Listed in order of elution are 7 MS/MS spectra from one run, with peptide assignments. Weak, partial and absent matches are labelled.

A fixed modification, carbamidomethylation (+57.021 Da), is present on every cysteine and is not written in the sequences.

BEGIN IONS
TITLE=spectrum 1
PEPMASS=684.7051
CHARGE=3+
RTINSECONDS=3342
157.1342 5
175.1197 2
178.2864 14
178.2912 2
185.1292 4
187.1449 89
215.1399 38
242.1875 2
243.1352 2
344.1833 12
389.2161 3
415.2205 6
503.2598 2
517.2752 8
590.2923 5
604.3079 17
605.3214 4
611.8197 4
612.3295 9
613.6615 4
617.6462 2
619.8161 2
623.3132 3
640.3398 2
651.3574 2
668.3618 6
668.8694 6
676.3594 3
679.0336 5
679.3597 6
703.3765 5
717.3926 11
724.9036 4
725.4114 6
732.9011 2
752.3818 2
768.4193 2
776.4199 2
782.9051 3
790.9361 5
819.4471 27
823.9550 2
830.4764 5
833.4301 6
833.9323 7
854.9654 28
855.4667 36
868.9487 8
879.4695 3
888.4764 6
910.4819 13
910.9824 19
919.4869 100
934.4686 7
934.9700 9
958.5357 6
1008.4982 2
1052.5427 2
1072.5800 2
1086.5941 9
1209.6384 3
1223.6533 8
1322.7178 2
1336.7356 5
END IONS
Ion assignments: 175.1197 y1 +R, 389.2161 y3 +AE(+14.02), 517.2752 y5 +GA, 604.3079 y6 +S, 717.3926 y7 +L, 830.4764 y8 +L, 958.5357 y9 +Q, 1086.5941 y10 +Q, 1223.6533 y11 +H, 612.3295 y11++, 1336.7356 y12 +L, 668.8694 y12++, 725.4114 y13++ +I, 790.9361 y14++ +M, 819.4471 y15++ +G, 854.9654 y16++ +A, 919.4869 y17++ +E, 215.1399 b2 +TI, 344.1833 b3 +E, 415.2205 b4 +A, 611.8197 b11++, 668.3618 b12++ +L, 724.9036 b13++ +L, 768.4193 b14++ +S, 910.4819 y17-H2O++, 910.9824 y17-NH3++, 187.1449 a2, 679.0336 p-NH3+++, 243.1352 int. IE, 855.4667 y16++ M+1
Possible sequences:
1. TIEAGMILHQQLLSGAAE(+14.02)R, 85%
Mods: methylation on E18 | Protein match: RNA polymerase-associated protein RapA (rapA, P60241)

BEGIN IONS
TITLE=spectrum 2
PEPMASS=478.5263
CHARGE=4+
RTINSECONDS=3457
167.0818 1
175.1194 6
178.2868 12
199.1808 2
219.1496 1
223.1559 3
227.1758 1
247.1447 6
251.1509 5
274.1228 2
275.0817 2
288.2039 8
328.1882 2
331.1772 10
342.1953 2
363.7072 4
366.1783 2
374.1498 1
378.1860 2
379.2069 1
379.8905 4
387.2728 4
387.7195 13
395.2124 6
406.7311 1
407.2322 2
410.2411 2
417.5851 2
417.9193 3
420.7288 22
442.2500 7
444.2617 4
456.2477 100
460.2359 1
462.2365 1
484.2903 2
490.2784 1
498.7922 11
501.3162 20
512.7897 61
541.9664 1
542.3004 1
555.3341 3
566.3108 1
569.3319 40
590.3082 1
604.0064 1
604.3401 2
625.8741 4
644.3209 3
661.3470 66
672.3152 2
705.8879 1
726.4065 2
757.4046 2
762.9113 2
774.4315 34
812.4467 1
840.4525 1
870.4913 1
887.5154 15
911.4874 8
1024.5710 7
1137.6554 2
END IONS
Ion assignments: 175.1194 y1 +R, 288.2039 y2 +I, 387.2728 y3 +V, 501.3162 y4 +N, 661.3470 y5 +C, 331.1772 y5++, 774.4315 y6 +I, 387.7195 y6++, 887.5154 y7 +L, 444.2617 y7++, 251.1509 b2 +HI, 328.1882 b6++, 726.4065 b7 +A, 363.7072 b7++, 840.4525 b8 +N, 420.7288 b8++, 911.4874 b9 +A, 456.2477 b9++, 1024.5710 b10 +L, 512.7897 b10++, 342.1953 b10+++, 1137.6554 b11 +L, 569.3319 b11++, 379.8905 b11+++, 625.8741 b12++ +I, 417.5851 b12+++, 705.8879 b13++ +C, 762.9113 b14++ +N, 812.4467 b15++ +V, 541.9664 b15+++, 484.2903 y4-NH3, 644.3209 y5-NH3, 757.4046 y6-NH3, 379.2069 y6-NH3++, 870.4913 y7-NH3, 223.1559 a2, 199.1808 int. LL-CO, 227.1758 int. LL, 274.1228 int. IC, 275.0817 int. CN, 374.1498 int. CNV, 590.3082 int. PHGLAN, 542.3004 b15+++ M+1
Possible sequences:
1. HIPHGLANALLICNVIR, 99%
Mods: only the fixed ones | Protein match: Bifunctional aldehyde-alcohol dehydrogenase AdhE (adhE, P0A9Q8) | Cleavage: one end was not made by the enzyme

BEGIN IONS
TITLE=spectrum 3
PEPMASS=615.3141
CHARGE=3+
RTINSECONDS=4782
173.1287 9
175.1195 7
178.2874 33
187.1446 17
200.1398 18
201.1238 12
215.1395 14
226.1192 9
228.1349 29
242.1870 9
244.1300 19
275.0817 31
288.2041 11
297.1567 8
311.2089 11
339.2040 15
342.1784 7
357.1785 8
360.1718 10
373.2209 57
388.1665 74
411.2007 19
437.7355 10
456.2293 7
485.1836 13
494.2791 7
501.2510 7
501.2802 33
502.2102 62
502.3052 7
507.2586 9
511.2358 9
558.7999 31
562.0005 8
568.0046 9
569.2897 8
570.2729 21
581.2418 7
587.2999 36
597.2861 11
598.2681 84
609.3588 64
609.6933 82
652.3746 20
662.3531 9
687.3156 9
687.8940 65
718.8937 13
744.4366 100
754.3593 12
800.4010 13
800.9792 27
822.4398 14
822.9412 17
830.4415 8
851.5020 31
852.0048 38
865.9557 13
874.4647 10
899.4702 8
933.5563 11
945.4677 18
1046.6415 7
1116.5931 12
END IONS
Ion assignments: 373.2209 y3 +PSR(+14.02), 501.2802 y4 +Q, 830.4415 y7 +SEL, 945.4677 y8 +D, 357.1785 b4, 687.3156 b7 +MQA, 800.4010 b8 +L, 899.4702 b9 +V, 598.2681 b6-H2O
Possible sequences:
1. GADLMQALVDSELQPSR(+14.02), 35%

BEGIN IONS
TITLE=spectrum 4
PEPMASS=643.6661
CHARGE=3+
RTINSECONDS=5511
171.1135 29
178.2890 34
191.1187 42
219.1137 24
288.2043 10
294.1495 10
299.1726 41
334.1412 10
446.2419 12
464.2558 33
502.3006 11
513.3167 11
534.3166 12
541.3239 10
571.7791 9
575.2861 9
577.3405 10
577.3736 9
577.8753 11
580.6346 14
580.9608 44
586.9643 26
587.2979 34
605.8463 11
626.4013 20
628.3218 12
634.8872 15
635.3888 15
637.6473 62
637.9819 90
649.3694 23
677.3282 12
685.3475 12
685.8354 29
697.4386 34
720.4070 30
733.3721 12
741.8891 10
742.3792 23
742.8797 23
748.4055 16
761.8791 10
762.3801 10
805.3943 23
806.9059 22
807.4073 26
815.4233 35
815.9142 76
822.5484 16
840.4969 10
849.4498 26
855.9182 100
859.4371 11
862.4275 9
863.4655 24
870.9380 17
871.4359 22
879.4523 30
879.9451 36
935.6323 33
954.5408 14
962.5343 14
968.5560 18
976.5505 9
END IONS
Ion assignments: nothing assigned
Possible sequences: unidentified

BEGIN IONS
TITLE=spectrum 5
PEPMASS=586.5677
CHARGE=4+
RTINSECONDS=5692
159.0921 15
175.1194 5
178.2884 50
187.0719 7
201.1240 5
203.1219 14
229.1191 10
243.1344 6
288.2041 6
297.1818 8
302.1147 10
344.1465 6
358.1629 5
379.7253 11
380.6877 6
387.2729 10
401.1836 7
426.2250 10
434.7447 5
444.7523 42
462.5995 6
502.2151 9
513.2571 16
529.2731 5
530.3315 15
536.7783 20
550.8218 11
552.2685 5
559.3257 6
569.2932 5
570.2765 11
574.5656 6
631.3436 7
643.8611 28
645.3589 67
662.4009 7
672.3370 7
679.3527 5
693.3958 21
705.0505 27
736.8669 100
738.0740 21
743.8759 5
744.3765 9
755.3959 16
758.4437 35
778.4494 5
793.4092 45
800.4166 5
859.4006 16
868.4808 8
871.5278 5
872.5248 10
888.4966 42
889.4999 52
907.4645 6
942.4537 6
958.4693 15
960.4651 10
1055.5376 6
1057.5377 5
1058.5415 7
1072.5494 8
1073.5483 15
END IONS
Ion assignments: 175.1194 y1 +R, 288.2041 y2 +I, 387.2729 y3 +V, 530.3315 y4 +E(+14.02), 645.3589 y5 +D, 758.4437 y6 +L, 379.7253 y6++, 871.5278 y7 +I, 1072.5494 b9, 536.7783 b9++, 679.3527 b11++ +VW, 736.8669 b12++ +D, 793.4092 b13++ +I, 529.2731 b13+++, 907.4645 b15++ +LD, 755.3959 b6-H2O, 358.1629 int. DE(+14.02)V, 401.1836 int. VWD, 159.0921 immonium W
Possible sequences:
1. KMVEREEAVVWDILDE(+14.02)VIR, 90%
Mods: methylation on E16 | Protein match: DNA-directed RNA polymerase subunit beta' (rpoC, P0A8T8)

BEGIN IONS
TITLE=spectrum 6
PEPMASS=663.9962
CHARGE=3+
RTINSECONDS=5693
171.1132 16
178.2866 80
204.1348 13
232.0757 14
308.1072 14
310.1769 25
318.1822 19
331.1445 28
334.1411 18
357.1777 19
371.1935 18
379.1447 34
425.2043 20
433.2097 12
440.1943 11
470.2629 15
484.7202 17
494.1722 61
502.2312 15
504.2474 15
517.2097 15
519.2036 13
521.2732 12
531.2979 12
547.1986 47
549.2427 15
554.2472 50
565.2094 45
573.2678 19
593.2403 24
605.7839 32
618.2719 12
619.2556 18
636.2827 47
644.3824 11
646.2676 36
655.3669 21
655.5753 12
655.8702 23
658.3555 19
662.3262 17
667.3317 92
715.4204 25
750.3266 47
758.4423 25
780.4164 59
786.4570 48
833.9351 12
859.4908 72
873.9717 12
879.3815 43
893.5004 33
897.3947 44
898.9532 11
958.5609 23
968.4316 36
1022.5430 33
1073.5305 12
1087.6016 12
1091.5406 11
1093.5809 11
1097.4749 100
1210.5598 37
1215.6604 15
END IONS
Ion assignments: 310.1769 y2 +YK, 425.2043 y3 +D, 554.2472 y4 +E, 667.3317 y5 +L, 780.4164 y6 +L, 893.5004 y7 +L, 1022.5430 y8 +E, 1093.5809 y9 +A, 750.3266 b6, 897.3947 b7 +F, 968.4316 b8 +A, 484.7202 b8++, 1097.4749 b9 +E, 549.2427 b9++, 1210.5598 b10 +L, 605.7839 b10++, 662.3262 b11++ +L, 618.2719 b5-NH3, 879.3815 b7-H2O, 440.1943 b7-H2O++, 334.1411 int. DFA
Possible sequences:
1. RGFE(+14.02)MDFAELLLEDYK, 50%
2. R(+14.02)GFEMDFAELLLEDYK, 25%
3. RGFEMD(+14.02)FAELLLEDYK, 10%

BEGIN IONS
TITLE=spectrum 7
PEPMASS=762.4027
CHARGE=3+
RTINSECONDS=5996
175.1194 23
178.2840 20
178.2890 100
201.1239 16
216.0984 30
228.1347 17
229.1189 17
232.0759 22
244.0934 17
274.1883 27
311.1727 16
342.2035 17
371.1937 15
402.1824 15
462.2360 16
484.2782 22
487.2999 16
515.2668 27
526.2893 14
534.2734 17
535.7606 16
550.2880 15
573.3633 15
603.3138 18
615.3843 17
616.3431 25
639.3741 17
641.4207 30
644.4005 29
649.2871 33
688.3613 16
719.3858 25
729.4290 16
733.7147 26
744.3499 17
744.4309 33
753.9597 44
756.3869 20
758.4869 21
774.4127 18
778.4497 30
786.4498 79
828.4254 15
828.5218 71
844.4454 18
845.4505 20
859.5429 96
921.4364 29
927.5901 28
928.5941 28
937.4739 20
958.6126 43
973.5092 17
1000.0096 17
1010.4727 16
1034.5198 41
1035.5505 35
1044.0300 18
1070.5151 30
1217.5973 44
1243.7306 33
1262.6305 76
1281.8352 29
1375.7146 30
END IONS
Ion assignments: nothing assigned
Possible sequences: no confident match

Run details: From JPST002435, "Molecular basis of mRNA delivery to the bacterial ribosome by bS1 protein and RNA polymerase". The material is from Escherichia coli. Proteins were digested with trypsin. Acquisition: HCD on Orbitrap Fusion Lumos.